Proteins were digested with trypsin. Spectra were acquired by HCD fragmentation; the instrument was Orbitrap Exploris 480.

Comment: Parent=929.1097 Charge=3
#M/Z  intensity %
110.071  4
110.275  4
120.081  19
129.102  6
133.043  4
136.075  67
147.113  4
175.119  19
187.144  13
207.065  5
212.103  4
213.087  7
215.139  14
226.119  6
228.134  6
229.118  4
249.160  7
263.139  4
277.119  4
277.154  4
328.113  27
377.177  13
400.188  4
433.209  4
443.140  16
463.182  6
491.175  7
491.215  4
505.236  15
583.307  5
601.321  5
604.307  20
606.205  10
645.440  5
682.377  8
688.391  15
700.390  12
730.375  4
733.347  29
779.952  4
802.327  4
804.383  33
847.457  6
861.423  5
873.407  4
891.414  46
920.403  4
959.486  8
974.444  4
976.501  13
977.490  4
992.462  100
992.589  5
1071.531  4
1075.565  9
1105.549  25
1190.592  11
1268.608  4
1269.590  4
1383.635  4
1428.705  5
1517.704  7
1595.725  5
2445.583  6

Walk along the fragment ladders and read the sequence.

Since the precursor at m/z 929.1097 has charge 3+, its neutral mass is 2784.307 Da.

y series, C-terminal end first, starting from the mass of water plus a proton (19.018):
y1 175.119: +156.101 = R
y3 377.177: +202.058 = possibly A + M, or D + S
y4 505.236: +128.059 = Q
y5 604.307: +99.071 = V
y6 733.347: +129.040 = E
y7 804.383: +71.036 = A
y8 891.414: +87.031 = S
y9 992.462: +101.048 = T
y10 1105.549: +113.087 = L/I
y11 1268.608: +163.059 = Y
y12 1383.635: +115.027 = D
y14 1595.725: +212.090 = possibly D + P
From the last y ion to the intact peptide (MH+): 1189.59 = an unresolved gap

With a proton (1.007) as the starting point, the b ladder from the N-terminus reads:
b2 215.139: +214.132 = possibly L/I + T
b? 601.321: +386.182 = an unresolved gap
b? 700.390: +99.069 = V
b? 847.457: +147.067 = F
b? 976.501: +129.044 = E
b? 1075.565: +99.064 = V
b? 1190.592: +115.027 = D
b? 1517.704: +327.112 = an unresolved gap

The steps fix (214.132 Da)(386.182 Da)VFEVD(212.090 Da)DYLTSAEVQ(202.058 Da)R, where a mass stands for residues that they leave open. Any L could be I.

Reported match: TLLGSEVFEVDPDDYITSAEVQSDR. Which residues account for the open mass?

214.132 = TL (calculated 214.132)
386.182 = LGSE (calculated 386.180)
212.090 = PD (calculated 212.080)
202.058 = SD (calculated 202.059)
The peptide's calculated mass is 2784.298 Da.

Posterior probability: 99%
Ion assignments:
- 120.081: Imm-F
- 136.075: Imm-Y
- 175.119: y1+
- 187.144: a2+
- 213.087: internal-DP
- 215.139: b2+
- 228.134: internal-VQ
- 229.118: internal-EV
- 249.160: internal-YI-CO
- 277.119: internal-FE
- 277.154: internal-YI
- 328.113: internal-DPD
- 377.177: y3+
- 443.140: internal-DPDD
- 491.175: internal-PDDY
- 491.215: internal-FEVD
- 505.236: y4+
- 583.307: b6-H2O+
- 601.321: b6+
- 604.307: y5+
- 682.377: b7-H2O+
- 700.390: b7+
- 733.347: y6+
- 804.383: y7+
- 847.457: b8+
- 873.407: y8-H2O+
- 891.414: y8+
- 974.444: y9-H2O+
- 976.501: b9+
- 992.462: y9+
- 1075.565: b10+
- 1105.549: y10+
- 1190.592: b11+
- 1268.608: y11+
- 1383.635: y12+
- 1517.704: b14+
- 1595.725: y14+